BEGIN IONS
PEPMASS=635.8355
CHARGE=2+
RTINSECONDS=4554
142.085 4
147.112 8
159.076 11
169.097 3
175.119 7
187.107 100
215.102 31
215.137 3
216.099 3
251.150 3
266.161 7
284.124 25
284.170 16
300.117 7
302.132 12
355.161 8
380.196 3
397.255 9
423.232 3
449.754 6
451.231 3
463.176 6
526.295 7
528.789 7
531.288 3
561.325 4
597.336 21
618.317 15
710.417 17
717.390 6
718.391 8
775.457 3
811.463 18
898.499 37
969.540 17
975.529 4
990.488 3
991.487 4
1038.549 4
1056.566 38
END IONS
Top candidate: DVSASTLAELHK - secure, 99%
Modifications: none | Precursor mass error: -0.0 ppm | Intensity explained: 83% | Bonds covered: 10 of 11 | Source protein: Geranyl transferase (B9G79_17325, A0A1Z3NCL2) | Position in protein: 258-269 | Species: Bdellovibrio bacteriovorus | Measured neutral mass: 1269.656 Da | Order not shown by the fragments: D1-V2
Peak annotations: 147.112 y1 | 159.076 internal SA | 187.107 a2 | 215.102 b2 | 215.137 internal TL | 251.150 internal LH | 266.161 y2-H2O | 284.124 b3-H2O | 284.170 y2 | 302.132 b3 | 355.161 b4-H2O | 397.255 y3 | 449.754 y8^2+ | 451.231 internal AELH | 526.295 y4 | 528.789 y10^2+ | 597.336 y5 | 710.417 y6 | 811.463 y7 | 898.499 y8 | 969.540 y9 | 1038.549 y10-H2O | 1056.566 y10
Looks chimeric with: YDDSAVSGIADR, 2+, precursor 634.79. Ions: 175.119 y1 | 531.288 y5 | 618.317 y6 | 717.390 y7 | 990.488 y10

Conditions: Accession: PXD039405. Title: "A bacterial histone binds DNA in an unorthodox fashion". Sample conditions: organism: Bdellovibrio bacteriovorus; material: cells; extract: whole cell extract; method: Q Exactive, HCD, 120 min gradient. Digestion of the proteins employed trypsin. For these spectra the fragmentation method was HCD.